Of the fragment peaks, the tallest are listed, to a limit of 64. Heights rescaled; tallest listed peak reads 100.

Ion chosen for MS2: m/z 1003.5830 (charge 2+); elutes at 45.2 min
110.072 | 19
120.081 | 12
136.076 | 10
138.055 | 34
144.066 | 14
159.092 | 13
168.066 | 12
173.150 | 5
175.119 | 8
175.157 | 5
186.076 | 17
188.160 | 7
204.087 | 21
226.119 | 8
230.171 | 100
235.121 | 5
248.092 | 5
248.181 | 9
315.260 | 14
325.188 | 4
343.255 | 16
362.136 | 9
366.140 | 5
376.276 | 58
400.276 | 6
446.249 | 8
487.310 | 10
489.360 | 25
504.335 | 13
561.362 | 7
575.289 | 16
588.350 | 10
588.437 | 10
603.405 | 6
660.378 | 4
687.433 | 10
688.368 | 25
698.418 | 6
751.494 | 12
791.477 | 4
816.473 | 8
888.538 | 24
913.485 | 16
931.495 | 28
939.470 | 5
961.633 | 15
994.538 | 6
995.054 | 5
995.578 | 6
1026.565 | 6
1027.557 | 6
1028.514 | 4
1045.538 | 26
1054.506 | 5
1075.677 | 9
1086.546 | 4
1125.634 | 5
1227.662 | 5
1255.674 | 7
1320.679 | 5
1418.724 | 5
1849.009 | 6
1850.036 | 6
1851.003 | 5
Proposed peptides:
- [+229.1629]-IGSTVEDNPLYVLK[+229.1629] | 99%
Formula: C86[13C]8H154N18[15N]2O27; Theoretical neutral mass: 2005.1501 Da; Error: +0.7 ppm; Matched intensity: 51%; Cleavages seen: 12 of 13; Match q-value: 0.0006; Source protein: Mast cell carboxypeptidase A (CPA3, P15088); Protein's organism: Homo sapiens; Measured neutral mass: 2005.151 Da; Order not fixed by the main ion series: P9-L10
Marked peaks:
| m/z | ion |
|---|---|
| 230.171 | cleaved tag |
| 376.276 | y1 |
| 931.495 | b7 |
| 1045.538 | b8 |
| 489.360 | y2 |
| 343.255 | b1 |
| 913.485 | b7-H2O |
| 961.633 | y6 |
| 315.260 | a1 |
| 751.494 | y4 |
| 487.310 | b3 |
| 136.076 | imm Y |
| 687.433 | b5 |
| 588.437 | y3 |
| 588.350 | b4 |
| 1075.677 | y7 |
| 816.473 | b6 |
| 1255.674 | b10 |
| 400.276 | b2 |
| 1418.724 | b11 |
| 660.378 | y9^2 |
| 325.188 | int(NPL) |
| 1028.514 | b8-NH3 |

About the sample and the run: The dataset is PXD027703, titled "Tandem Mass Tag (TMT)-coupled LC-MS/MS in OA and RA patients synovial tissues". The sample was obtained from Homo sapiens. Sample conditions: run type: fraction series; material: synovial tissue; mixed groups: rheumatoid arthritis pools and osteoarthritis pools; extract: high pH reversed-phase peptide fraction. Protease used: trypsin. Tandem mass spectra were obtained on Q Exactive by means of HCD fragmentation.